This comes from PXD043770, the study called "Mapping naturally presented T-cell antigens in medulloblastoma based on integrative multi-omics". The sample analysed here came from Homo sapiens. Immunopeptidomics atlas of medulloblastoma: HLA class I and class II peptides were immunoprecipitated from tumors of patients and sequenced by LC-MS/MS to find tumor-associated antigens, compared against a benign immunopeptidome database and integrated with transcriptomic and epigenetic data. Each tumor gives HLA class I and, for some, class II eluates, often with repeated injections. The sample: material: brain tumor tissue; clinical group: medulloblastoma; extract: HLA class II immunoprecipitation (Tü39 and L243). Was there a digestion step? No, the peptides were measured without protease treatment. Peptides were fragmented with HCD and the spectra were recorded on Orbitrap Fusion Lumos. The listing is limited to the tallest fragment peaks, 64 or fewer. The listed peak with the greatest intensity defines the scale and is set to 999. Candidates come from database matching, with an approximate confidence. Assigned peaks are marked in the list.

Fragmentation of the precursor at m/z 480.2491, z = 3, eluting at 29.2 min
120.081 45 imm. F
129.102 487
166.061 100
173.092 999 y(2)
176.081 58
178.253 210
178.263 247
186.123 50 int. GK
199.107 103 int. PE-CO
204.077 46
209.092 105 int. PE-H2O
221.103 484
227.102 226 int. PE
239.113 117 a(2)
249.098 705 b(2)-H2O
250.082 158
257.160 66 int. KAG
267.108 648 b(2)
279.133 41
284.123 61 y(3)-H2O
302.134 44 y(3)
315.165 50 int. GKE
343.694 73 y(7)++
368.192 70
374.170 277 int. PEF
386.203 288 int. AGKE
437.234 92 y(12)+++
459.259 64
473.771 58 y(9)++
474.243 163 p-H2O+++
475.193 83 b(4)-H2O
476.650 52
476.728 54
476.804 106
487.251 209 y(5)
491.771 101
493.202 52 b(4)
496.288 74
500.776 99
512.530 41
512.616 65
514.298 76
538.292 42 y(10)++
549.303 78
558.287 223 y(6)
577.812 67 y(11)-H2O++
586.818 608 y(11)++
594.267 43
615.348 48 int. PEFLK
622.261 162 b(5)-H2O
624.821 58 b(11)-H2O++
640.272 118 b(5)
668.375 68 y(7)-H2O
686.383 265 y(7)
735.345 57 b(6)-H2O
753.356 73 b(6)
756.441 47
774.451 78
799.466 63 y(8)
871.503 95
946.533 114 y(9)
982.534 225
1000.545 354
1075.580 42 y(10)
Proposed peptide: EHPEFLKAGKEPG
Probability correct: 99%
PTMs: none
Chemical formula: C65H99N17O20
Calculated monoisotopic mass: 1437.7252 Da
Precursor error: +0.2 ppm
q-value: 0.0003
Neutral mass: 1437.725 Da